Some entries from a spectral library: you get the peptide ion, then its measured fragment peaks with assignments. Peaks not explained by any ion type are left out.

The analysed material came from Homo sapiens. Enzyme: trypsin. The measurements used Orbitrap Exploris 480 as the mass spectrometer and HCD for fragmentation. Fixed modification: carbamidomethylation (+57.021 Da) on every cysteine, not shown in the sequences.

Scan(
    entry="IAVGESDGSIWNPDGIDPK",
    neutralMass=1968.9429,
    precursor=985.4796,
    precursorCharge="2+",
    peakList=[(129.102, 14, "y1-H2O"), (147.113, 14, "y1"), (157.134, 13, "a2"), (159.092, 9, "imm(W)"), (185.128, 63, "b2"), (244.166, 100, "y2"), (357.177, 12, "AVGE internal"), (359.194, 11, "y3"), (498.218, 52, "PDGID internal"), (529.292, 12, "y5"), (741.378, 58, "y7"), (798.352, 28, "b9-H2O"), (838.389, 9, "y8-NH3"), (855.421, 25, "y8"), (1041.496, 40, "y9"), (1154.567, 11, "y10")]
)
P(correct): 99%